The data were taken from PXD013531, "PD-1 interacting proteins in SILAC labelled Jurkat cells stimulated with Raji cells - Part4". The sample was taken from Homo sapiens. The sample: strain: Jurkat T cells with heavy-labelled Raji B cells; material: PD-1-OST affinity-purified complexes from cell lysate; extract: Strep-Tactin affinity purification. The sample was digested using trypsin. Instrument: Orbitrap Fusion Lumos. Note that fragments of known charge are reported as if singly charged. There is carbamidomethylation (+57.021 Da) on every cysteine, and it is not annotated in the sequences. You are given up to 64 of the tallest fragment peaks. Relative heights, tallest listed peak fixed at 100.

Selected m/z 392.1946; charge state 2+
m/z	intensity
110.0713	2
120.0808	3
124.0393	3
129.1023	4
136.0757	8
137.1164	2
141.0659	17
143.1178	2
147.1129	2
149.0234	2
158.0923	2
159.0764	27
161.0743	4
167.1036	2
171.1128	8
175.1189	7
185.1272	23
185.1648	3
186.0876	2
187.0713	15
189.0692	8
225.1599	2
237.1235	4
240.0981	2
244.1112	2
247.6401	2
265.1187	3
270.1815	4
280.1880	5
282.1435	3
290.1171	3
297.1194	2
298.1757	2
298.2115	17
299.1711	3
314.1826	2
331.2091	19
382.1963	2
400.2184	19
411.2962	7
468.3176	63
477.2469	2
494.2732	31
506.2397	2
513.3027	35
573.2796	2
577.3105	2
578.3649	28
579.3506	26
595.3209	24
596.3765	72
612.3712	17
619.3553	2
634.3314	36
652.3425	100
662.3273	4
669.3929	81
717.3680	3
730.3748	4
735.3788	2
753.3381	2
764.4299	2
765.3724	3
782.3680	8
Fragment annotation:
175.1189,y1 +R
331.2091,y3 +GV
494.2732,y4 +Y
247.6401,y4 2+
595.3209,y5 +T
652.3425,y6 +G
189.0692,b2 +MG
290.1171,b3 +T
158.0923,y1-NH3
314.1826,y3-NH3
477.2469,y4-NH3
577.3105,y5-H2O
634.3314,y6-H2O
161.0743,a2
136.0757,imm. Y
Match: MGTYGVR
Reliability: 98%
PTMs: none
Molecular formula: C33H54N10O10S
Calculated mass: 782.3745 Da
Explained intensity: 31%
From protein: Intercellular adhesion molecule 2 (ICAM2, P13598)
Location: 257-263
Organism: Homo sapiens
Stretches of unproven order: G5-V6